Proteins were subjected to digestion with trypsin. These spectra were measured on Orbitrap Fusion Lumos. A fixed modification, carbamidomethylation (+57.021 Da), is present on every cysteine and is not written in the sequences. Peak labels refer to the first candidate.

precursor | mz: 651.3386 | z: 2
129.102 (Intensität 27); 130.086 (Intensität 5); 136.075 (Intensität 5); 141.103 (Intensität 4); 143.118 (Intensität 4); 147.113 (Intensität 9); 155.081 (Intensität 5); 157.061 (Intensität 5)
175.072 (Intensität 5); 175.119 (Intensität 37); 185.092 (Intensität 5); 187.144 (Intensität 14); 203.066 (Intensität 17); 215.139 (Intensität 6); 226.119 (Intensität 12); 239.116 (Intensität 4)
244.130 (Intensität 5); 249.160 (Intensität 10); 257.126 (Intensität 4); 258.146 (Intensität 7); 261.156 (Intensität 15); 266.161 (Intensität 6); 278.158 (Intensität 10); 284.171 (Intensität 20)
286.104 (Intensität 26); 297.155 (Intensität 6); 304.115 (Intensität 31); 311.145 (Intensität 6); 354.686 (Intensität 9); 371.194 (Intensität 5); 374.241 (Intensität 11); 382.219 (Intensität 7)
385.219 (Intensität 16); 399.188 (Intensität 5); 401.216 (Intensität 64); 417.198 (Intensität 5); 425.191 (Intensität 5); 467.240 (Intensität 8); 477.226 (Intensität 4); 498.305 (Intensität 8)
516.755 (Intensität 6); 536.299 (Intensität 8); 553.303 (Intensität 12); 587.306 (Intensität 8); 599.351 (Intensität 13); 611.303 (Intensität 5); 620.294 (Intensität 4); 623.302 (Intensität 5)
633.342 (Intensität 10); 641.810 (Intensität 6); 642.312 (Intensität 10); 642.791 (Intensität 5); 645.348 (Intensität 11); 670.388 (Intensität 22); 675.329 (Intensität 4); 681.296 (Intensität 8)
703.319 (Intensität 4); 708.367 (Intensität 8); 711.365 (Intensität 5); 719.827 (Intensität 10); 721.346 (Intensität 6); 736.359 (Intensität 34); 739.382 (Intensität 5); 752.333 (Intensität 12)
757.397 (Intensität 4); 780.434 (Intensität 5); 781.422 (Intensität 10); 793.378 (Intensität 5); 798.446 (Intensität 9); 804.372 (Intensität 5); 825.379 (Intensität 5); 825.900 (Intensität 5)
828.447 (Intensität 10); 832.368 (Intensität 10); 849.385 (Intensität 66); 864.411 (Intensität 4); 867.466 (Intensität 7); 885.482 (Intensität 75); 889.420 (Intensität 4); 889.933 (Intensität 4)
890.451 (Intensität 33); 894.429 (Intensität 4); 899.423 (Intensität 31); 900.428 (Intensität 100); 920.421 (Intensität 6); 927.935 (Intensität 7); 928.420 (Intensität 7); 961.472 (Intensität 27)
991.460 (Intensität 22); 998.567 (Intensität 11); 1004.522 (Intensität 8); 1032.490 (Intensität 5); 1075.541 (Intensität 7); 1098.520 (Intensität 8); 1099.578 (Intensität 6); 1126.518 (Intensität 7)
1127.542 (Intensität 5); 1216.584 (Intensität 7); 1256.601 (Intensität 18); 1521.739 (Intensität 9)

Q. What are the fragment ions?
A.
129.10	y1-18
130.09	y1-17
147.11	y1
175.07	a2
203.07	b2
266.16	y2-18
284.17	y2
286.10	b3-18
304.12	b3
385.22	y3
399.19	b4-18
417.20	b4
498.31	y4
599.35	y5
670.39	y6
675.33	a7
703.32	b7
780.43	y7-18
781.42	y7-17
798.45	y7
804.37	b8
867.47	y8-18
885.48	y8
900.43	b9-17
998.57	y9

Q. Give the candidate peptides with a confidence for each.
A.
- SDTLSQATLTHK	99%

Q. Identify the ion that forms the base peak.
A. m/z 900.428 is identified as b9-17, representing the first 9 residues (SDTLSQATL), charge 1+ after loss of ammonia.

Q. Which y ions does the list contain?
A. y1, y2, y3, y4, y5, y6, y7, y8 and y9.

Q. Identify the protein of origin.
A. Rab proteins geranylgeranyltransferase component A (g.29930, A0A1B6F6G6, Cuerna arida), residues 447 to 458.